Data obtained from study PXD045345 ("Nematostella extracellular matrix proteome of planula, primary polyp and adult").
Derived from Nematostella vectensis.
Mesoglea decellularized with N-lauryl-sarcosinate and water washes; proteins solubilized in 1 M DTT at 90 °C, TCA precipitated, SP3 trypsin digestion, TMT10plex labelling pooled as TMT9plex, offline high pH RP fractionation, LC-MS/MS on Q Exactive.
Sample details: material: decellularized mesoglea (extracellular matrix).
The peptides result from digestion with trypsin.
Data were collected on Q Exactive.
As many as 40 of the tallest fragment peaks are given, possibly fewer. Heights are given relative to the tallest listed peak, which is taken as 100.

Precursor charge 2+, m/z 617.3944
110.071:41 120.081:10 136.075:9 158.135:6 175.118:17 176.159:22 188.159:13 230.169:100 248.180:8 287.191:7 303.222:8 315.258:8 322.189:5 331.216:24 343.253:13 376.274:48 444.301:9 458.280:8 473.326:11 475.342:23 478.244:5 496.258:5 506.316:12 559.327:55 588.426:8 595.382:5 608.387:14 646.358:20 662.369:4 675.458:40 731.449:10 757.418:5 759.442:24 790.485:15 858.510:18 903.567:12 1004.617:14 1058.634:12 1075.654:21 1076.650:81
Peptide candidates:
  [+229.1629]-TLDSIVK[+229.1629]	almost certain, 98%
Elemental formula: C50[13C]8H102N10[15N]2O16 | Monoisotopic mass: 1232.7746 Da | Share of listed intensity explained: 55% | Precursor neutral mass: 1232.774 Da
Assigned peaks:
110.071 41 unassigned
120.081 10 unassigned
136.075 9 unassigned
158.135 6 unassigned
175.118 17 unassigned
176.159 22 unassigned
188.159 13 unassigned
230.169 100 whole tag
248.180 8 unassigned
287.191 7 unassigned
303.222 8 a1
315.258 8 unassigned
322.189 5 unassigned
331.216 24 b1
343.253 13 unassigned
376.274 48 y1
444.301 9 b2
458.280 8 unassigned
473.326 11 unassigned
475.342 23 y2
478.244 5 unassigned
496.258 5 unassigned
506.316 12 unassigned
559.327 55 b3
588.426 8 y3
595.382 5 unassigned
608.387 14 precursor-H2O^2+
646.358 20 b4
662.369 4 unassigned
675.458 40 y4
731.449 10 a5
757.418 5 unassigned
759.442 24 b5
790.485 15 y5
858.510 18 b6
903.567 12 y6
1004.617 14 unassigned
1058.634 12 unassigned
1075.654 21 unassigned
1076.650 81 unassigned